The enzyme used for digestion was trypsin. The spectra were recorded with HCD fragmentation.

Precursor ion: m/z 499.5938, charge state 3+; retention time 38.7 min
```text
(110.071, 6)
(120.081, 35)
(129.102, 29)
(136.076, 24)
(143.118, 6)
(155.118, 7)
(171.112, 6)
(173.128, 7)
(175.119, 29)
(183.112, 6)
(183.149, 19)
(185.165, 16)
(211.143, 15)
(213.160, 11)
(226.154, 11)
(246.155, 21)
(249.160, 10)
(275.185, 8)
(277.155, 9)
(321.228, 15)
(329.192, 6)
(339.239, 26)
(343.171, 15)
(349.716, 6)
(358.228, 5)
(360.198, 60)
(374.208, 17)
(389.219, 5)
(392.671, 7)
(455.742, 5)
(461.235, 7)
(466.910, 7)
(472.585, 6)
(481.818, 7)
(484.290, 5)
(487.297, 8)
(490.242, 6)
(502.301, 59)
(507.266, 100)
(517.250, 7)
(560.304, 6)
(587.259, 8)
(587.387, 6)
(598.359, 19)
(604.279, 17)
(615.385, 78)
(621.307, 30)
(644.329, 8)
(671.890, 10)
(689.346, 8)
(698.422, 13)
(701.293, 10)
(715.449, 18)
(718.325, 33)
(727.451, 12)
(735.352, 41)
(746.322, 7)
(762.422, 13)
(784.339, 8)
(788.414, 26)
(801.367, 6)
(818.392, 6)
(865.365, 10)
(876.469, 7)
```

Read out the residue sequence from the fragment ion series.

The uncharged mass of the precursor at m/z 499.5938 (3+) is 1495.760 Da.

Take water plus a proton (19.018) as the start and read the y series from the C-terminus:
y1 175.119: +156.101 = R
y2 246.155: +71.036 = A
y3 360.198: +114.043 = N
y4 507.266: +147.068 = F
y5 621.307: +114.041 = N
y6 735.352: +114.045 = N
Spacing between the final y ion and MH+: 761.41 = a gap (residues unknown)

Starting from a proton (1.007), the b series reads from the N-terminus:
b2 226.154: +225.147 = possibly K + P
b3 339.239: +113.085 = L/I
b4 502.301: +163.062 = Y
b5 615.385: +113.084 = L/I
b6 762.422: +147.037 = M(+15.99)
b7 876.469: +114.047 = N

Result: <gap 225.147>LYLM[Oxidation]NNFNAR, incomplete where a mass is shown. L stands for leucine or isoleucine, which have the same mass.

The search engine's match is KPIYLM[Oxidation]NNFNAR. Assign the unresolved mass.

225.147: KP, 225.148 by calculation
Calculated mass 1495.761 Da; observed 1495.760 Da.

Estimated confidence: 0.99
Ion assignments: immonium F (120.081); immonium Y (136.076); y1 (175.119); int(PI-CO) (183.149); int(PI) (211.143); b2 (226.154); y2 (246.155); int(IY-CO) (249.160); int(IY) (277.155); b3-H2O (321.228); b3 (339.239); y3-NH3 (343.171); y3 (360.198); int(PIY) (374.208); b4-H2O (484.290); y4-NH3 (490.242); b4 (502.301); y4 (507.266); a5 (587.387); b5-NH3 (598.359); y5-NH3 (604.279); b5 (615.385); y5 (621.307); b6-CH4SO (698.422); y6-NH3 (718.325); y6 (735.352); b6 (762.422); y7-CH4SO (818.392); y7-NH3 (865.365); b7 (876.469)